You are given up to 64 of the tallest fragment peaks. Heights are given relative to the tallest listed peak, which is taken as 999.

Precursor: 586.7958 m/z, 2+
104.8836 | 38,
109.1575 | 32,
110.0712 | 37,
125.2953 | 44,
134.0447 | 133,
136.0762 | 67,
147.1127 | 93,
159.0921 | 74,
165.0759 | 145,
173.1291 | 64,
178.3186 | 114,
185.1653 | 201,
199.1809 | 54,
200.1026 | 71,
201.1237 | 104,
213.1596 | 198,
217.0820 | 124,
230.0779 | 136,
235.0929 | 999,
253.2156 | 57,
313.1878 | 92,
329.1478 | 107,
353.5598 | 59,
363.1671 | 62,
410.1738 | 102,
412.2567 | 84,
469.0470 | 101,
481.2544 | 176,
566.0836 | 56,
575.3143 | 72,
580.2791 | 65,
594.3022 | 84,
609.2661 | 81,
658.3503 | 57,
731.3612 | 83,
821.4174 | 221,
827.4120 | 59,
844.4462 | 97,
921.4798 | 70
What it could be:
- NDVLHNFWK (99%)
Modifications: none; Formula: C55H77N15O14; Monoisotopic mass: 1171.5774 Da; Explained intensity: 17%; Cleavages seen: 5 of 8; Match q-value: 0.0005; Source protein: TATA box-binding protein-associated factor RNA polymerase I subunit B (TAF1B, Q53T94); Position in protein: 102-110; Organism: Homo sapiens; Order not fixed by the main ion series: N1-D2, N6-W8
Explained peaks: immonium H at 110.0712, y1 at 147.1127, immonium W at 159.0921, b2 at 230.0779, b3 at 329.1478, y4 at 594.3022, y5 at 731.3612, y6-NH3 at 827.4120, y6 at 844.4462

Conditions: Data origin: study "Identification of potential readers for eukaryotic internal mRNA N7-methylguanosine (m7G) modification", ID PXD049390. Origin (species): Homo sapiens. Recorded for this sample: strain: HepG2; material: cell lysate; extract: biotinylated RNA probe streptavidin pull-down; fraction: gel band 06. Peptides were produced with trypsin as the protease. Analysis was carried out on Orbitrap Fusion Lumos.